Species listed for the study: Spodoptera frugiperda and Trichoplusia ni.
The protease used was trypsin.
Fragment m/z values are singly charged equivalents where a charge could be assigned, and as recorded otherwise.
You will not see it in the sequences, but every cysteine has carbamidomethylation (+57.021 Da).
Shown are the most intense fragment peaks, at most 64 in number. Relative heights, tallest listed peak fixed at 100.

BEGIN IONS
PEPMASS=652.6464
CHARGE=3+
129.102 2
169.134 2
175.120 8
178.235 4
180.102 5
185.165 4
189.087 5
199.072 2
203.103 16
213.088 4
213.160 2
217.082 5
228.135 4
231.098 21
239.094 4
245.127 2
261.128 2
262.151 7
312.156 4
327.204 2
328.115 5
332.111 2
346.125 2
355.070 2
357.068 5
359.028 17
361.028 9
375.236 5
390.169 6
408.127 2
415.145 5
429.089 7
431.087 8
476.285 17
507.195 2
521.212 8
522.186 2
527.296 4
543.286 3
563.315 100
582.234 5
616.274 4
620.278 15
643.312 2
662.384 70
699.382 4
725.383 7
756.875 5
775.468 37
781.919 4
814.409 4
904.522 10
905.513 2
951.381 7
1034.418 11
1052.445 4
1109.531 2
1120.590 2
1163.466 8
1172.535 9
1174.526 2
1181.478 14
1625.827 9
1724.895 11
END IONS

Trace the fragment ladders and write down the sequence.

The precursor appears at m/z 652.6464 with charge 3+; its neutral mass is 1954.917 Da.

Series: y; read from: C-terminus; start: water plus a proton (19.018):
y1 175.120: +156.102 = R
y2 262.151: +87.031 = S
y3 375.236: +113.085 = L/I
y4 476.285: +101.049 = T
y5 563.315: +87.030 = S
y6 662.384: +99.069 = V
y7 775.468: +113.084 = L/I
y8 904.522: +129.054 = E
y10 1120.590: +216.068 = a gap consistent with D + T, or E + S
From the last y ion up to MH+: 835.33 = a stretch that the mass alone does not identify

b ladder, read from the N-terminal end, beginning with a proton (1.007):
b2 261.128: +260.121 = a gap consistent with L/I + M(+15.99), or P + Y
b3 390.169: +129.041 = E
b4 521.212: +131.043 = M
b5 620.278: +99.066 = V
b? 951.381: +331.103 = a stretch that the mass alone does not identify
b? 1052.445: +101.064 = T
b? 1181.478: +129.033 = E

The complement of y 1120.590 lies 216.06 from b 620.278: a gap consistent with D + T, or E + S
The complement of y 1120.590 lies 115.04 from b 951.381: D

Putting the steps together: (260.121 Da)EMV(216.06 Da)DTELVSTLSR. This is not a full sequence. L = Leu or Ile.

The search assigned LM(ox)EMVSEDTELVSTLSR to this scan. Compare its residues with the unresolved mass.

260.121: LM(ox), 260.119 by calculation
216.06: SE, 216.075 by calculation
Its calculated mass is 1954.923 Da, and the precursor gives 1954.917.

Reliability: 99%
Peak annotations: 175.120 y1+, 185.165 internal LV-CO, 189.087 internal ST, 199.072 internal SE-H2O, 203.103 internal TE-CO, 213.088 internal TE-H2O, 213.160 internal LV, 217.082 internal SE, 231.098 internal TE, 245.127 y2-NH3+, 261.128 b2+, 262.151 y2+, 328.115 internal EDT-H2O, 332.111 internal SED, 346.125 internal EDT, 375.236 y3+, 390.169 b3+, 408.127 internal M(ox)EM, 476.285 y4+, 507.195 internal M(ox)EMV, 521.212 b4+, 563.315 y5+, 620.278 b5+, 643.312 b6-CH4SO+, 662.384 y6+, 775.468 y7+, 904.522 y8+, 951.381 b8+, 1034.418 b9-H2O+, 1052.445 b9+, 1120.590 y10+, 1163.466 b10-H2O+, 1181.478 b10+